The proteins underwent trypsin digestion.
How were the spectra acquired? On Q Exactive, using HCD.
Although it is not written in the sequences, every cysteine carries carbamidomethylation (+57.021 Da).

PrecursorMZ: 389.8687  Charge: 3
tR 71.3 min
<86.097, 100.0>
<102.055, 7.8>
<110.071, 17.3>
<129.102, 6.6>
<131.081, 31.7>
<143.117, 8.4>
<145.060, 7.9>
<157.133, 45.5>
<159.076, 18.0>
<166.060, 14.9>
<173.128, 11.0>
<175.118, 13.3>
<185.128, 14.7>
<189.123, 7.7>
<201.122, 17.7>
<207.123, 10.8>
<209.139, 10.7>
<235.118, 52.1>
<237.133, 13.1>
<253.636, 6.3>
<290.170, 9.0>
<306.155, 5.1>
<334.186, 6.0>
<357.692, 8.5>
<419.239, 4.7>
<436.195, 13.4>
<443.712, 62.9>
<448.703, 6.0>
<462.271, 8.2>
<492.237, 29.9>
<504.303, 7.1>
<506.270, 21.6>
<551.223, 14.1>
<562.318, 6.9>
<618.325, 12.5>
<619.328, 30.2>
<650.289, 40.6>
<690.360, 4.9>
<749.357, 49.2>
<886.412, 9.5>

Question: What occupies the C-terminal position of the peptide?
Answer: R (arginine).

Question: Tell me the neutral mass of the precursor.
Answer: 1166.584 Da, i.e. (m/z − 1.00728) × 3.

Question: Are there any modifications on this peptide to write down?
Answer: No, nothing to report.

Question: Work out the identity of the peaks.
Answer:
| m/z | ion |
|---|---|
| 175.12 | y1 +R |
| 436.20 | y3 +CT |
| 551.22 | y4 +D |
| 650.29 | y5 +V |
| 749.36 | y6 +V |
| 886.41 | y7 +H |
| 443.71 | y7^2+ |
| 492.24 | y8^2+ +P |
| 185.13 | b2 +LA |
| 419.24 | b4 +PH |
| 157.13 | a2 |
| 207.12 | internal PH-28 |
| 209.14 | internal HV-28 |
| 235.12 | internal PH |
| 237.13 | internal HV |
| 306.16 | internal APH |
| 334.19 | internal PHV |
| 86.10 | L/I immonium |
| 110.07 | H immonium |

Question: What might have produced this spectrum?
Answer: LAPHVVDCTR
Estimated confidence: 99%

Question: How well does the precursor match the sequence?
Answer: The theoretical value, m/z 389.8695, yields a relative error of -2.0 ppm.